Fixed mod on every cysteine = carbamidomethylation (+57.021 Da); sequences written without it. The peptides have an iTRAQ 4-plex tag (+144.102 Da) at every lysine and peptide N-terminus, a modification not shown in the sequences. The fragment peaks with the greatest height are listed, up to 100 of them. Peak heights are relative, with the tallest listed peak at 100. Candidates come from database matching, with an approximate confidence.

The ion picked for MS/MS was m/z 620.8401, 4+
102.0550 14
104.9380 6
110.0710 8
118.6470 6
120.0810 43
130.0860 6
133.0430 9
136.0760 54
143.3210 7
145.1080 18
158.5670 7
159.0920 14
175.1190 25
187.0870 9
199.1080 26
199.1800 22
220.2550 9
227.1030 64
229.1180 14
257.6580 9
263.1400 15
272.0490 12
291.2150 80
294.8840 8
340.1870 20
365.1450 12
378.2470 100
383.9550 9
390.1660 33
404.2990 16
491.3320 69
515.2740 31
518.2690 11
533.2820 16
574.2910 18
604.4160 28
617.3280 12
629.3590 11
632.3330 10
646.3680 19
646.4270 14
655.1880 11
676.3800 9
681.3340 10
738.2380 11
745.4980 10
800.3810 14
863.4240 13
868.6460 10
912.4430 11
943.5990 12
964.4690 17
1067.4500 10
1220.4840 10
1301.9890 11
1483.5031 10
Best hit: TWTLCGTPEYLAPEIILSK, very strong, 99%
Modifications: only the fixed ones
Formula: C109[13C]6H182N24[15N]2O32S
Monoisotopic mass: 2479.3276 Da
Cleavages seen: 9 of 18
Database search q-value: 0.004
Precursor neutral mass: 2479.331 Da
Peak labels: 102.0550 immonium E, 133.0430 immonium C(cam), 136.0760 immonium Y, 145.1080 intact tag, 159.0920 immonium W, 199.1080 int TP, 227.1030 int PE, 291.2150 y1, 340.1870 int PEI, 378.2470 y2, 390.1660 int PEY, 491.3320 y3, 515.2740 b3-18, 533.2820 b3, 574.2910 int PEYLA, 604.4160 y4, 646.3680 b4, 863.4240 b6, 943.5990 y7, 964.4690 b7

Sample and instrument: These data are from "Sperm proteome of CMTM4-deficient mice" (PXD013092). Sample species: Mus musculus. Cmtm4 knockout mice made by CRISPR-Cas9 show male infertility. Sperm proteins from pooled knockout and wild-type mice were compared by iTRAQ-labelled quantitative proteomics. Recorded for this sample: material: sperm; itraq mix: Cmtm4 knockout and wild type. The protease here was trypsin. Which instrument? Q Exactive.